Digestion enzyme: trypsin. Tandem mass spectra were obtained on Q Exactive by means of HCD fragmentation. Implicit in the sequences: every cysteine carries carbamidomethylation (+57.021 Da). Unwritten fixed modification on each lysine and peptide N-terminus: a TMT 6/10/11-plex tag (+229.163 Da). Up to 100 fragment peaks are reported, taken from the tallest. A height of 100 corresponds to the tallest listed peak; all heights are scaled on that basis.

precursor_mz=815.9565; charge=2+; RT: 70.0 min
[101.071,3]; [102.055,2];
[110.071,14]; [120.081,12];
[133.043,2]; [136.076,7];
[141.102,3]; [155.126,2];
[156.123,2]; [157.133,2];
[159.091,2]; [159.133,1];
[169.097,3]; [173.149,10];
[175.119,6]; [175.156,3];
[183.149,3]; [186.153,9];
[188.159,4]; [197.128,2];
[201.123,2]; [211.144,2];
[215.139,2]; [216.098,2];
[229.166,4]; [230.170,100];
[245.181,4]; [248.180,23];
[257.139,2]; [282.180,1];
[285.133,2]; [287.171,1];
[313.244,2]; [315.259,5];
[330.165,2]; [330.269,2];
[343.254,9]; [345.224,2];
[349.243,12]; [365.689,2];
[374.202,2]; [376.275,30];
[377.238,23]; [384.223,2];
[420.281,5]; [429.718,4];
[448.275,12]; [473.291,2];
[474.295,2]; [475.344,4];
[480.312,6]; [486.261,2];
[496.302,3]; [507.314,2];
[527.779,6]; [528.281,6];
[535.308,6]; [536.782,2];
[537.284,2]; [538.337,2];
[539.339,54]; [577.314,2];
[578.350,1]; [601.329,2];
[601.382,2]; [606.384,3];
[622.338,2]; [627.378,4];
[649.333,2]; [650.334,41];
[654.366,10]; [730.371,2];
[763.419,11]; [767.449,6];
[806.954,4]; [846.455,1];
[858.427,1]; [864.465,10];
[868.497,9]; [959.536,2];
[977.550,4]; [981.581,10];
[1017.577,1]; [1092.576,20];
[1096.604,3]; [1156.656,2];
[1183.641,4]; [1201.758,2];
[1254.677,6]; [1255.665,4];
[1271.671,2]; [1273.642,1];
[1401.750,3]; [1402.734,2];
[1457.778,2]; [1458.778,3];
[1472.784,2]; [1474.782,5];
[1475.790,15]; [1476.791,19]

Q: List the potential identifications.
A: FASDITLDYK, very high

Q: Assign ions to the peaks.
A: y1 at 376.275, y2 at 539.339, y3 at 654.366, y4 at 767.449, y5 at 868.497, y6 at 981.581, y7 at 1096.604, y8 at 1183.641, y9 at 1254.677, b1 at 377.238, b2 at 448.275, b3 at 535.308, b4 at 650.334, b5 at 763.419, b6 at 864.465, b7 at 977.550, b8 at 1092.576, b6-H2O at 846.455, b7-H2O at 959.536, a1 at 349.243, a2 at 420.281, a3 at 507.314, a4 at 622.338, parent-H2O^2 at 806.954, int. IT-H2O at 197.128, int. IT at 215.139, int. DIT at 330.165, immonium F at 120.081, immonium Y at 136.076, cleaved tag at 230.170